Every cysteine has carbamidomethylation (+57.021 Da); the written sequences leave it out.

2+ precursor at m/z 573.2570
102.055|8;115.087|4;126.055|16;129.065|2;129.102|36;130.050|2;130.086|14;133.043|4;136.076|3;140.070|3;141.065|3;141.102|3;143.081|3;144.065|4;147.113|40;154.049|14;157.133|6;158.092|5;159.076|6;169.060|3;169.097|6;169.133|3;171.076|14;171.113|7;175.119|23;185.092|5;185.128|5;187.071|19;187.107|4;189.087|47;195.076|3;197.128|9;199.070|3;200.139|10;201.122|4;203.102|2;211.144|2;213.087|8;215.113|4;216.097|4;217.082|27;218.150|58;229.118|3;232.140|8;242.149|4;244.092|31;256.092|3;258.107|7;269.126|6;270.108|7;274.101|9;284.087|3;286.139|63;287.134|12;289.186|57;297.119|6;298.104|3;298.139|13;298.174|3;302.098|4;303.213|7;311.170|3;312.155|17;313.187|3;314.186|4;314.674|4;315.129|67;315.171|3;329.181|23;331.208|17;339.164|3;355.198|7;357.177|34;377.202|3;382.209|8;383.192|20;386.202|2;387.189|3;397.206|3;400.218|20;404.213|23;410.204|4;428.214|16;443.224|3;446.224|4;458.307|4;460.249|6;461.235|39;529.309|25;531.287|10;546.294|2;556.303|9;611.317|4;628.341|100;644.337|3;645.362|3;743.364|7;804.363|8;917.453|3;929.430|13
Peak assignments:
* 175.119 = y1
* 232.140 = y2
* 331.208 = y3
* 460.249 = y4
* 531.287 = y5
* 628.341 = y6
* 314.674 = y6++
* 743.364 = y7
* 929.430 = y9
* 217.082 = b2
* 274.101 = b3
* 158.092 = y1-NH3
* 215.113 = y2-NH3
* 443.224 = y4-NH3
* 611.317 = y6-NH3
* 199.070 = b2-H2O
* 256.092 = b3-H2O
* 189.087 = a2
* 284.087 = internal GED-H2O
* 286.139 = internal EVG
* 298.139 = internal PAE
* 302.098 = internal GED
* 357.177 = internal AEVG
* 397.206 = internal PAEV
* 102.055 = immonium E
Peptide candidates:
  SEGEDPAEVGR (secure, 99%)
Modifications: none; Theoretical neutral mass: 1144.4996 Da; Precursor mass error: -0.2 ppm; Intensity explained: 34%; Cleavages seen: 9 of 10; Protein's organism: Drosophila melanogaster; Residues the ladder does not order: S1-E2

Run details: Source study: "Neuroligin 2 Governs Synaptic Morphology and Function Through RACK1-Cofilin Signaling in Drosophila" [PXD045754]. The biological material was derived from Drosophila melanogaster. Recorded for this sample: extract: affinity pull-down. Proteins were digested with trypsin. Acquisition details: instrument Q Exactive, fragmentation HCD.